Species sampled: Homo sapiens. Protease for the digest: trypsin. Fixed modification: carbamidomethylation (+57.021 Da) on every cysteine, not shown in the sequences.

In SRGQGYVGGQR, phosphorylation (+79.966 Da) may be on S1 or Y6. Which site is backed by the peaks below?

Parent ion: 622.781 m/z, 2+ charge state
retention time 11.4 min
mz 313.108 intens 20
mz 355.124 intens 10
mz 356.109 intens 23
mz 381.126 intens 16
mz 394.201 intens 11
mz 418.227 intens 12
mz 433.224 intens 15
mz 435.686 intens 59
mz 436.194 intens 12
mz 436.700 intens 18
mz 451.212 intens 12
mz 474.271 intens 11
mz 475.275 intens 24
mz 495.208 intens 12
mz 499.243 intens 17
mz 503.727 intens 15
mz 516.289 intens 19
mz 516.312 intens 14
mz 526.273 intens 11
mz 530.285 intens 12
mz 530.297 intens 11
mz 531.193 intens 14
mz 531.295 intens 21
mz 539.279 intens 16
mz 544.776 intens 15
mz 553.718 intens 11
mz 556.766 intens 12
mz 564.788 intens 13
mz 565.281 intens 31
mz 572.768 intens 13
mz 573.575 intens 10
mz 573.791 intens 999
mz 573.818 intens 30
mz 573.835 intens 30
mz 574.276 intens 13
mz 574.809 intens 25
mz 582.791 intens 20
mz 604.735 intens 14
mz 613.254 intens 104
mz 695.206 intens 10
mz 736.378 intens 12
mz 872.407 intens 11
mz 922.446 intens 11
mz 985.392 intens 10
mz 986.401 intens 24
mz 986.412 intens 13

When tested against b3 at 381.126, y10^2+ at 539.279 and y7 at 736.378, the placement at S1 holds and the placement at Y6 does not. Result: site S1, S(ph)RGQGYVGGQR.

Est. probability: 0.98
Ions assigned:
y5 516.289
y7 736.378
y10^2+ 539.279
b3 381.126
b8-H3PO4^2+ 394.201
precursor-H3PO4^2+ 573.791